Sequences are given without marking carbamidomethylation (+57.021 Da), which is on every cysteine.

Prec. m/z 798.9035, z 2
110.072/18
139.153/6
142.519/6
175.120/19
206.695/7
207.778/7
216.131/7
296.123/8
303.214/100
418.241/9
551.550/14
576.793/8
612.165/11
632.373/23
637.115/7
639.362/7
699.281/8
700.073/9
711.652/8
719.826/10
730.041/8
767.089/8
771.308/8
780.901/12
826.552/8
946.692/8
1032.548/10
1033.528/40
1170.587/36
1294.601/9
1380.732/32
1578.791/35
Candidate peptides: {"ESPLHGTQN[Deamidated]TIN[Deamidated]KR": "fair, 70%", "ESPLHGTQ[Deamidated]NTIN[Deamidated]KR": "speculative, 25%"}
The fragments leave the site open.
Measured neutral mass: 1595.792 Da
Assignments under the best match: imm H (110.072) | y1 (175.120) | b3-H2O (296.123) | y2 (303.214) | y3 (418.241) | y10-H2O^2 (576.793) | y5 (632.373) | y9 (1033.528) | y10 (1170.587) | b12 (1294.601) | y12 (1380.732)

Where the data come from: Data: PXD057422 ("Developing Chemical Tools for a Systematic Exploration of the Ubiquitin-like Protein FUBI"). The specimen is from Homo sapiens. Sample conditions: strain: HEK293T; material: cell lysate pulldown; extract: neutravidin affinity pulldown. Cleaved with trypsin. Tandem mass spectra were obtained on Orbitrap Exploris 480. Note that fragments of known charge are reported as if singly charged.